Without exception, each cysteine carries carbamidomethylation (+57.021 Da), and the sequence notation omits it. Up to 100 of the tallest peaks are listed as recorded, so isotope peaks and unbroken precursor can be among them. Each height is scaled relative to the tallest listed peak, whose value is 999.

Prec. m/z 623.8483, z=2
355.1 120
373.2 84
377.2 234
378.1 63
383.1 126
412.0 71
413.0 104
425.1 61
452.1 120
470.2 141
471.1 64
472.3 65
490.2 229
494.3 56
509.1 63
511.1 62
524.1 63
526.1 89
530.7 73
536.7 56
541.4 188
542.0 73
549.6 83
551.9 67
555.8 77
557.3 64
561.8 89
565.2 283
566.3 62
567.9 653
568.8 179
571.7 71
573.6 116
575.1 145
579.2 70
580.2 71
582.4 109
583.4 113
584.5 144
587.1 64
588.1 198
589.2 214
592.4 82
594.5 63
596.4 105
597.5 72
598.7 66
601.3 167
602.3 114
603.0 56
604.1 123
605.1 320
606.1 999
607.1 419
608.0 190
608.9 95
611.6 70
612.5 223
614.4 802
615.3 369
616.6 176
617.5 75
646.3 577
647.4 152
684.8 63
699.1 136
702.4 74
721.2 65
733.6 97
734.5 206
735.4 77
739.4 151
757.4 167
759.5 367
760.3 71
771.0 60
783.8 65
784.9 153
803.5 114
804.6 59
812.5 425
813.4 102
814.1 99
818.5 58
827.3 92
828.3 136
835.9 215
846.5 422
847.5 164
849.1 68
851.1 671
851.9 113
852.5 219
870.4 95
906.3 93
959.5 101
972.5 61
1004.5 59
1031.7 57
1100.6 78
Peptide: ESALSLGVLTEK
Estimated confidence: almost certain, 99%
Elemental formula: C54H95N13O20
Error: +0.3 ppm
Matched intensity: 28%
Bonds covered: 6 of 11
Measured neutral mass: 1245.682 Da
Order taken from the database: E1-A3, G7-V8, T10-K12
Peak assignments: 377.2 (y_3) | 490.2 (y_4) | 646.3 (y_6) | 759.5 (y_7) | 846.5 (y_8) | 959.5 (y_9) | 601.3 (b_6) | 757.4 (b_8) | 870.4 (b_9) | 472.3 (y_4-H2O) | 383.1 (b_4-H2O) | 470.2 (b_5-H2O) | 739.4 (b_8-H2O) | 852.5 (b_9-H2O) | 373.2 (a_4) | 614.4 (parent-H2O^2) | 378.1 (y_3 isotope) | 647.4 (y_6 isotope) | 760.3 (y_7 isotope) | 847.5 (y_8 isotope)

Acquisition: Enzyme used for proteolysis: trypsin. Fragmentation method: CID. The fragment scans are low resolution (about ±0.5 m/z).